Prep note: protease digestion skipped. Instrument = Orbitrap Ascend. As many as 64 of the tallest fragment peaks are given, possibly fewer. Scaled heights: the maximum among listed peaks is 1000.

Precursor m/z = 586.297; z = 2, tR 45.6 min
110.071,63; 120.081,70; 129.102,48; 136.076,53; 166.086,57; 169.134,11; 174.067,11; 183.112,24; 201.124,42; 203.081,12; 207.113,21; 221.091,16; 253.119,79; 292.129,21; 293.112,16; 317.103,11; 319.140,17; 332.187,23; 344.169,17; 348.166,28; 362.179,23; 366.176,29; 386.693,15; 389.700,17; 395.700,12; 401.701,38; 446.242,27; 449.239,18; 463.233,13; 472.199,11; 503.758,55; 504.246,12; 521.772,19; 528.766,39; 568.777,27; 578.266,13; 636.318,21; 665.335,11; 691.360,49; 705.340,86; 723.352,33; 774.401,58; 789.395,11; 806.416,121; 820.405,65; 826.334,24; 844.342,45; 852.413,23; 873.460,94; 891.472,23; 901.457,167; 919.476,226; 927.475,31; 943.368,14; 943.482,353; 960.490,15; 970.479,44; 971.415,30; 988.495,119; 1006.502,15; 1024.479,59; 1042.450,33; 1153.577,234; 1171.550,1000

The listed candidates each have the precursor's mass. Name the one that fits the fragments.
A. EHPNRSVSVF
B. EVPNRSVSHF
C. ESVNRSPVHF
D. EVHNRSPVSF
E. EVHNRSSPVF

EVHNRSPVSF, candidate D. Matched ions (b and y): 5 for A, 5 for B, 4 for C, 14 for D and 11 for E.

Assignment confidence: 99%
Peak annotations: {"110.07": "H immonium", "120.08": "F immonium", "166.09": "y1", "201.12": "a2", "253.12": "y2", "348.17": "b3-H2O", "362.18": "b6²⁺", "366.18": "b3", "401.70": "b7-H2O²⁺", "449.24": "y4", "463.23": "y8-H2O²⁺", "503.76": "b9²⁺", "521.77": "y9²⁺", "636.32": "b5", "705.34": "b6-H2O", "723.35": "b6", "789.40": "y7-NH3", "806.42": "y7", "820.41": "b7", "891.47": "a8", "901.46": "b8-H2O", "919.48": "b8", "943.48": "y8", "988.50": "b9-H2O", "1006.50": "b9"}